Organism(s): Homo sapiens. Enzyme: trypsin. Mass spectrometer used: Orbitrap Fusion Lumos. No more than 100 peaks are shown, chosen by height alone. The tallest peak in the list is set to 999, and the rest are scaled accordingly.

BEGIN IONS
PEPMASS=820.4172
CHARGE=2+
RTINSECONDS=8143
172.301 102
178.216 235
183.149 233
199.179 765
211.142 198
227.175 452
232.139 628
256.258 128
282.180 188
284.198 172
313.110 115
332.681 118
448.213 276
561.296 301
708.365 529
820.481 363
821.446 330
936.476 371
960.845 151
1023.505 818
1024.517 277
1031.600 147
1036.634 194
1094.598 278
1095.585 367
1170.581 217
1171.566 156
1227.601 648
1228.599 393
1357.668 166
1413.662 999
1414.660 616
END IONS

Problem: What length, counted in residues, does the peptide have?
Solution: 15 amino acid residues.

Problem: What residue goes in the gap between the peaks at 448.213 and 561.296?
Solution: The spacing of 113.083 matches leucine or isoleucine (L/I), whose residue mass is 113.084.

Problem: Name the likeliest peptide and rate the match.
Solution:
#1 LLGEGFSDLFLTDGR: 99%

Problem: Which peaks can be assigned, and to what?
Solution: 199.18 a2, 227.18 b2, 232.14 y2, 284.20 b3, 448.21 y4, 561.30 y5, 708.37 y6, 936.48 y8, 1023.51 y9, 1024.52 y9 isotope, 1170.58 y10, 1227.60 y11, 1228.60 y11 isotope, 1413.66 y13, 1414.66 y13 isotope

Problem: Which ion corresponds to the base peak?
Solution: You are looking at y13 at m/z 1413.662, which corresponds to the last 13 residues (GEGFSDLFLTDGR), charge 1+.

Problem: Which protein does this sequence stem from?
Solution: Protocadherin-18 (PCDH18, Q9HCL0), residues 896 to 910.

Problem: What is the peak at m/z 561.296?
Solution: The peak at m/z 561.296 is assigned to y5, which represents the last 5 residues (LTDGR), charge 1+.